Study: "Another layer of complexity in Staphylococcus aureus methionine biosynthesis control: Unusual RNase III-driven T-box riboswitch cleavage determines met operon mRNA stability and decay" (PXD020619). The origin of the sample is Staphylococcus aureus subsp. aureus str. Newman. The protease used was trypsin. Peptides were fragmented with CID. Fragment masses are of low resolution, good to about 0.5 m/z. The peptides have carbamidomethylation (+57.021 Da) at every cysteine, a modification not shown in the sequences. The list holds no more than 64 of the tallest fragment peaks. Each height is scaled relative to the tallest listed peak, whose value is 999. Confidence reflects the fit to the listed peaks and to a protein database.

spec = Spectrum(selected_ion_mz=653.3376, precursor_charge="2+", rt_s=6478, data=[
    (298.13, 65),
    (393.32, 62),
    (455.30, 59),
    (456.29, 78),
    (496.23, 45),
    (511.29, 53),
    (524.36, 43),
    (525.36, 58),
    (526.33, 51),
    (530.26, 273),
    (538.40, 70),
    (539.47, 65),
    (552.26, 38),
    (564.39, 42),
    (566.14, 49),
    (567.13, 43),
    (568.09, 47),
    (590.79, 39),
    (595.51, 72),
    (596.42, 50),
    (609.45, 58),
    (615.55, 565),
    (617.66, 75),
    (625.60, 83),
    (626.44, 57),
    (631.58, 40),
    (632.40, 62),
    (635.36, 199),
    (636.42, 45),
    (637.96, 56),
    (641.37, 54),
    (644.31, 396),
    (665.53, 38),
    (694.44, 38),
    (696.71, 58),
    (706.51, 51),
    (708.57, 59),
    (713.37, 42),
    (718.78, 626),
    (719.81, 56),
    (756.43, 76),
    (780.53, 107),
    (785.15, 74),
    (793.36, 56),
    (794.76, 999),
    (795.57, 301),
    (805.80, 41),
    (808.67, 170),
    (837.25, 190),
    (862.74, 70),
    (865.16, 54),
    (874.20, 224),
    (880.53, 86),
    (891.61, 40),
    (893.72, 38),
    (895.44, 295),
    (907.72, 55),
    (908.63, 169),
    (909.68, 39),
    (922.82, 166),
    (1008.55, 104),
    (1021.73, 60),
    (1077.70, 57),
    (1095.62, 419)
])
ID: (+26)-ALSLDDTNGFVK
Confidence: medium
Runners-up: none close
Observed mass: 1304.661 Da
Peak identities:
- b3+, 298.13
- y5+, 564.39
- b6+, 641.37
- precursor-H2O++, 644.31
- y6+, 665.53
- y7+, 780.53
- y8+, 895.44
- y9+, 1008.55
- y10+, 1095.62